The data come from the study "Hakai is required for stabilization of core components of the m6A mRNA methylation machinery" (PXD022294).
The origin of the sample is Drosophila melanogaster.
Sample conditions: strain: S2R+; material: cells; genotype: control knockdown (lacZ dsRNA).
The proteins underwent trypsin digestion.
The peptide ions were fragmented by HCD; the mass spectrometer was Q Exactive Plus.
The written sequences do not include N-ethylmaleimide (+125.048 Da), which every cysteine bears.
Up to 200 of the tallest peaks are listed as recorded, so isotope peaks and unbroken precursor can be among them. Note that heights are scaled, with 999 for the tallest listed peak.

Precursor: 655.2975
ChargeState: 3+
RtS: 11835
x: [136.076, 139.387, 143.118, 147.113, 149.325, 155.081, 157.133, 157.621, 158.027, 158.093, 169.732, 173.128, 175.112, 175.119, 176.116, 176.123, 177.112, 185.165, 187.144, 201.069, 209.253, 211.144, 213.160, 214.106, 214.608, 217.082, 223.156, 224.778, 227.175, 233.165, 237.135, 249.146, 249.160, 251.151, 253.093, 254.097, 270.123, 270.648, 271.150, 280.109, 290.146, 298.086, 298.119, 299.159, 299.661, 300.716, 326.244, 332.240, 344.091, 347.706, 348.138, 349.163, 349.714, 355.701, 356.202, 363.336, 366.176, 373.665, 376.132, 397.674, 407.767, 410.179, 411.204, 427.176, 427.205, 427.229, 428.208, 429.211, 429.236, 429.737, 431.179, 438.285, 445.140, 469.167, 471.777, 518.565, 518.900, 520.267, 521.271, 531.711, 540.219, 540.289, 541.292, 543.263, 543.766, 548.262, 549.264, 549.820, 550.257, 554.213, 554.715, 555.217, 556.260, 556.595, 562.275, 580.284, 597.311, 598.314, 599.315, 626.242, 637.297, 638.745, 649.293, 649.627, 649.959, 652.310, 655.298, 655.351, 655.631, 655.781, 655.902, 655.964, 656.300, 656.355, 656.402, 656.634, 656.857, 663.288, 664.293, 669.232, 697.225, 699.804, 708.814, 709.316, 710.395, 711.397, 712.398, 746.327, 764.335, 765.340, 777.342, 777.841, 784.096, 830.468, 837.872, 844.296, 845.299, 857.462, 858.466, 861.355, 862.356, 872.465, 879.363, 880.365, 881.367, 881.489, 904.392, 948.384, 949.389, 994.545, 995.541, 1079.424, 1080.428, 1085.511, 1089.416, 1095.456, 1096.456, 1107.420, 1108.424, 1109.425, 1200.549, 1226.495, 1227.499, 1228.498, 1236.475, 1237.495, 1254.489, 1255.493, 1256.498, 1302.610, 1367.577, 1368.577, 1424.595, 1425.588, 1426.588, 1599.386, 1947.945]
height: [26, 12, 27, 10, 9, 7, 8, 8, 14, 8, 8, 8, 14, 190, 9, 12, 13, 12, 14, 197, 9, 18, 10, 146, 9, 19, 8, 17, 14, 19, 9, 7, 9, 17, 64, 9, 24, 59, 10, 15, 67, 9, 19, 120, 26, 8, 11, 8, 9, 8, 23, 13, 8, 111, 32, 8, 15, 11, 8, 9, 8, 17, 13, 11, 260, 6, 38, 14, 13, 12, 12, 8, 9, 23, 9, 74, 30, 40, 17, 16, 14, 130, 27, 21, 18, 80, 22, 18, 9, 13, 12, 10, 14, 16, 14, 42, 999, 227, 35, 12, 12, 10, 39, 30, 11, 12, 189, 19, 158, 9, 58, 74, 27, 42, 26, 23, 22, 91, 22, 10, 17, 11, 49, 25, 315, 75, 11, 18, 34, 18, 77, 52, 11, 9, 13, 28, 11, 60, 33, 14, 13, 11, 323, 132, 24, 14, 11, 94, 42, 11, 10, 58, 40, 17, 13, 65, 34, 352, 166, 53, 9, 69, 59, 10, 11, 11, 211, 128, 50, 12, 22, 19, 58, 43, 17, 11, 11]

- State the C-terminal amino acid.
  Residue: arginine (R).

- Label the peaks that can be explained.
  175.119: y1 +R, 290.146: y2 +D, 427.205: y3 +H, 214.106: y3 2+, 540.289: y4 +I, 270.648: y4 2+, 597.311: y5 +G, 299.159: y5 2+, 710.395: y6 +L, 355.701: y6 2+, 857.462: y7 +F, 429.236: y7 2+, 1085.511: y8 +C, 543.263: y8 2+, 1200.549: y9 +D, 708.814: y11 2+ +DT, 777.342: y12 2+ +H, 518.565: y12 3+, 556.260: y13 3+ +L, 298.119: b2 +(pyro)-QW, 411.204: b3 +L, 548.262: b4 +H, 663.288: b5 +D, 764.335: b6 +T, 879.363: b7 +D, 1107.420: b8 +C, 554.213: b8 2+, 1254.489: b9 +F, 1367.577: b10 +L, 1424.595: b11 +G, 837.872: b13 2+ +IH, 158.093: y1-NH3, 410.179: y3-NH3, 580.284: y5-NH3, 699.804: y11-H2O 2+, 280.109: b2-H2O, 746.327: b6-H2O, 373.665: b6-H2O 2+, 861.355: b7-H2O, 431.179: b7-H2O 2+, 1089.416: b8-H2O, 1236.475: b9-H2O, 270.123: a2, 520.267: a4, 1079.424: a8, 1226.495: a9, 649.293: p-H2O 3+, 655.298: p 3+, 217.082: internal DT, 223.156: internal LH-CO, 251.151: internal LH, 253.093: internal HD, 344.091: internal DC, 348.138: internal CF-CO, 366.176: internal LHD, 376.132: internal CF, 445.140: internal TDC, 469.167: internal HDTD, 176.123: y1 isotope, 214.608: y3 2+ isotope, 254.097: internal HD isotope, 271.150: y4 2+ isotope, 299.661: y5 2+ isotope, 356.202: y6 2+ isotope, 428.208: y3 isotope, 429.211: y3 2nd isotope, 429.737: y7 2+ isotope, 518.900: y12 3+ isotope, 521.271: a4 isotope, 541.292: y4 isotope, 543.766: y8 2+ isotope, 549.264: b4 isotope, 554.715: b8 2+ isotope, 555.217: b8 2+ 2nd isotope, 556.595: y13 3+ isotope, 598.314: y5 isotope, 599.315: y5 2nd isotope, 649.627: p-H2O 3+ isotope, 649.959: p-H2O 3+ 2nd isotope, 655.631: p 3+ isotope, 655.964: p 3+ 2nd isotope, 656.300: p 3+ 3rd isotope, 664.293: b5 isotope, 709.316: y11 2+ isotope, 711.397: y6 isotope, 712.398: y6 2nd isotope, 765.340: b6 isotope, 777.841: y12 2+ isotope, 858.466: y7 isotope, 862.356: b7-H2O isotope, 880.365: b7 isotope, 881.367: b7 2nd isotope, 1080.428: a8 isotope, 1108.424: b8 isotope, 1109.425: b8 2nd isotope, 1227.499: a9 isotope, 1228.498: a9 2nd isotope, 1255.493: b9 isotope, 1256.498: b9 2nd isotope, 1368.577: b10 isotope, 1425.588: b11 isotope, 1426.588: b11 2nd isotope

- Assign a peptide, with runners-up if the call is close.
  (pyro)-QWLHDTDCFLGIHDR
Estimated confidence: very high
Could also be: nothing close